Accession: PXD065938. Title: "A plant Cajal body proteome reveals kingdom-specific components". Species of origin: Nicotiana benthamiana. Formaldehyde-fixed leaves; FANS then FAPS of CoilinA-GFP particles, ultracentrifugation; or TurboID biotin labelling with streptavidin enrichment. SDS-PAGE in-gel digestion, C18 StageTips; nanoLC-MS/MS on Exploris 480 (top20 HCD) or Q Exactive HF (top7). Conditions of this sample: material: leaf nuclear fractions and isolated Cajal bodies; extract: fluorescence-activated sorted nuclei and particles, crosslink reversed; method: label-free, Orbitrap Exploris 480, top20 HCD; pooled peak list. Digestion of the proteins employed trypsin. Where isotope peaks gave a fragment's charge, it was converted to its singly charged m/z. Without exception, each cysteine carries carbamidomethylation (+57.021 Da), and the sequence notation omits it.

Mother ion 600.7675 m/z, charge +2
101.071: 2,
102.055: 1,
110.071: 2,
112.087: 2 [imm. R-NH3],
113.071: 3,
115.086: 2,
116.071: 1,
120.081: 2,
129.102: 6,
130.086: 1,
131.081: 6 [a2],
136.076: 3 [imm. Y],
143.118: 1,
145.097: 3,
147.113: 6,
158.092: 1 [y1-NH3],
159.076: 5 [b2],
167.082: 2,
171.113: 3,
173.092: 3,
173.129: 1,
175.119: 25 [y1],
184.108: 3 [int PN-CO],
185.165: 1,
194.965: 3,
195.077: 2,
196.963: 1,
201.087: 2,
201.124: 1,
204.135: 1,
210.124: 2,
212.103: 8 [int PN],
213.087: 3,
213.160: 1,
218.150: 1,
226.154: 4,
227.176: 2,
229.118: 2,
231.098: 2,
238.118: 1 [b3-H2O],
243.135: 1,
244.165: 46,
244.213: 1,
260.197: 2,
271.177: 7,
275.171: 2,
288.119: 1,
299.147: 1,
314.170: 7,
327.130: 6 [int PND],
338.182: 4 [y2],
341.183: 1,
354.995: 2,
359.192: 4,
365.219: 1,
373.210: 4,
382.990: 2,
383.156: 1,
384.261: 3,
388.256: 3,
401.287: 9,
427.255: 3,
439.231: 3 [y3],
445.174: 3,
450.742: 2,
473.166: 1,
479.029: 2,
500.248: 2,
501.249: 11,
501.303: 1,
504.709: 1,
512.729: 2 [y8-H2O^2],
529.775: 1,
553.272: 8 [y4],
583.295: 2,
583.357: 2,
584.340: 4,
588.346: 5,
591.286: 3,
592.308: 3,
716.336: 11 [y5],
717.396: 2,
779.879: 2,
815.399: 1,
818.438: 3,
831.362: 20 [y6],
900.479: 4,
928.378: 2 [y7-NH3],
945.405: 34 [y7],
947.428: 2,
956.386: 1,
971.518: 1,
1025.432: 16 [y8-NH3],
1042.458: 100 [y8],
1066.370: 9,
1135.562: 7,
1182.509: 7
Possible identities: {"GTPNDYNTYR": 0.99}
Modified residues: none
Elemental formula: C51H73N15O19
Explained intensity: 51%
Cleavages seen: 8 of 9
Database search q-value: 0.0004
Measured neutral mass: 1199.520 Da